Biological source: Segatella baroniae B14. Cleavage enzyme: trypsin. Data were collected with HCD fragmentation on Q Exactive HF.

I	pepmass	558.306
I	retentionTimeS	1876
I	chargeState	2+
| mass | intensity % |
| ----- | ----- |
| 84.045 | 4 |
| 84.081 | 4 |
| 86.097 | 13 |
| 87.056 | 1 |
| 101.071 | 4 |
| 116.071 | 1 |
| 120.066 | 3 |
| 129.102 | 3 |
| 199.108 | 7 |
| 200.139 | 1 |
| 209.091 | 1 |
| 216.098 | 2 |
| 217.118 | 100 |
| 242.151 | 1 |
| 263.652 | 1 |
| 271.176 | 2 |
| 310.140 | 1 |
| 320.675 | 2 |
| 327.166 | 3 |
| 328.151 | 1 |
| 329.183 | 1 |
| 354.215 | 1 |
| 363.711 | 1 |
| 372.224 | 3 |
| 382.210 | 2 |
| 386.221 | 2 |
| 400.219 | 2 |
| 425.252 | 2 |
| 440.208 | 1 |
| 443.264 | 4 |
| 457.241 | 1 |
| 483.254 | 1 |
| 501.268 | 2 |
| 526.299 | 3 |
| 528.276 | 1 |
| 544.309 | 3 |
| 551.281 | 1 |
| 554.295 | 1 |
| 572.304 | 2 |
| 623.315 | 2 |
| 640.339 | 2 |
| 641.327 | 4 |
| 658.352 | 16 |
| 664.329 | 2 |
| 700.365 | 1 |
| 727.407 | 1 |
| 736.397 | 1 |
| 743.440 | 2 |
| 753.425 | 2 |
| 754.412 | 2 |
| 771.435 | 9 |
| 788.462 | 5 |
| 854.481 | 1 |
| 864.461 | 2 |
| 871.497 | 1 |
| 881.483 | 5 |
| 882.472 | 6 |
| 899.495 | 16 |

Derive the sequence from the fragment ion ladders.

Precursor neutral mass is 1114.597 Da (m/z 558.306, charge state 2+).

In the y series, reading runs from the C-terminus and begins at water plus a proton (19.018):
y1 120.066: +101.048 = T
y2 217.118: +97.052 = P
y ion 572.304: +355.186 = unidentified residues
Whole peptide (MH+) minus the last y ion: 543.30 = unidentified residues

Take a proton (1.007) as the start and read the b series from the N-terminus:
b2 200.139: +199.132 = a gap that fits A + K (order open)
b3 271.176: +71.037 = A
b4 372.224: +101.048 = T
b5 443.264: +71.040 = A
b6 544.309: +101.045 = T
b7 658.352: +114.043 = N
b8 771.435: +113.083 = L/I
b9 899.495: +128.060 = Q
Gap from the last b ion to MH+ - H2O: 198.10 = a gap that fits P + T (order open)

From these steps alone: [gap 199.132]ATATNLQPT. Leu and Ile weigh the same, so both are written L.

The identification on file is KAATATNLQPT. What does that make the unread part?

199.132 = KA (calculated 199.132)
Peptide mass: 1114.598 Da (calculated).

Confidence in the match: 99%
Peak labels: 84.045 -> immonium Q-NH3, 84.081 -> immonium K-NH3, 86.097 -> immonium L/I, 87.056 -> immonium N, 101.071 -> immonium Q, 120.066 -> y1, 199.108 -> y2-H2O, 200.139 -> b2, 216.098 -> internal TN, 217.118 -> y2, 242.151 -> internal LQ, 263.652 -> b6-H2O^2+, 271.176 -> b3, 320.675 -> b7-H2O^2+, 327.166 -> y3-H2O, 328.151 -> y3-NH3, 329.183 -> internal TNL, 354.215 -> b4-H2O, 372.224 -> b4, 386.221 -> b8^2+, 400.219 -> internal ATNL, 425.252 -> b5-H2O, 443.264 -> b5, 457.241 -> internal TNLQ, 526.299 -> b6-H2O, 544.309 -> b6, 554.295 -> y5-H2O, 572.304 -> y5, 640.339 -> b7-H2O, 641.327 -> b7-NH3, 658.352 -> b7, 743.440 -> a8, 753.425 -> b8-H2O, 754.412 -> b8-NH3, 771.435 -> b8, 871.497 -> a9, 881.483 -> b9-H2O, 882.472 -> b9-NH3, 899.495 -> b9